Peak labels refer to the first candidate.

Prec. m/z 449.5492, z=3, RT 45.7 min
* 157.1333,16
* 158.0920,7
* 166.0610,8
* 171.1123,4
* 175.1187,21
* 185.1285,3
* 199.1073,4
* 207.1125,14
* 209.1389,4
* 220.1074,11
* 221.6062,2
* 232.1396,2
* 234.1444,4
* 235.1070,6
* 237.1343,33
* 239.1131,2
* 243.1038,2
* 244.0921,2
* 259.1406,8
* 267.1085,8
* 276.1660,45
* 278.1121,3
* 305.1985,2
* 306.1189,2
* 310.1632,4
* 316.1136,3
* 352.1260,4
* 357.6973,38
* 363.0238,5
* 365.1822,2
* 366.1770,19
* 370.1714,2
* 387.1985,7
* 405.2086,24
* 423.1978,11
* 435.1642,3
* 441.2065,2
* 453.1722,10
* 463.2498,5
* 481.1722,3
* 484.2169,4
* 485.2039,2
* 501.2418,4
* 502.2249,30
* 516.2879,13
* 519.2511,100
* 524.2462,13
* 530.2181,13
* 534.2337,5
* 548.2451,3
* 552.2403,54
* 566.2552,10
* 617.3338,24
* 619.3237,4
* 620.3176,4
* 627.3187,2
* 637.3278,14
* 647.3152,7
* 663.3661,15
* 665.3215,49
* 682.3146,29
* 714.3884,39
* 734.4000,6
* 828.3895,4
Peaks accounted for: 158.0920: y1-NH3 | 175.1187: y1 | 209.1389: a2 | 237.1343: b2 | 239.1131: int. HE-CO | 244.0921: int. NE | 259.1406: y2-NH3 | 267.1085: int. HE | 276.1660: y2 | 278.1121: int. YN | 316.1136: int. EGE | 366.1770: b3 | 387.1985: y3-H2O | 405.2086: y3 | 423.1978: b4 | 453.1722: int. HEGE | 501.2418: y4-H2O | 502.2249: y4-NH3 | 519.2511: y4 | 524.2462: a5 | 534.2337: b5-H2O | 552.2403: b5 | 637.3278: a6 | 647.3152: b6-H2O | 665.3215: b6 | 682.3146: y5 | 828.3895: b7
Potential peptides:
#1 VHEGELYNETR	0.99
Elemental formula: C57H87N17O21 | Theoretical neutral mass: 1345.6262 Da | Mass error: -0.4 ppm | Explained intensity: 64% | Bonds covered: 9 of 10 | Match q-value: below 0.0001 | Source protein: Outer membrane protein assembly factor BamA (B9G79_11370, A0A1Z3N9I4) | Protein positions: 397-407 | Organism: Bdellovibrio bacteriovorus | Neutral mass: 1345.626 Da

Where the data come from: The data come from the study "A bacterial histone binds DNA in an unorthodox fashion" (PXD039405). Protease used: trypsin. Fragmentation technique: HCD.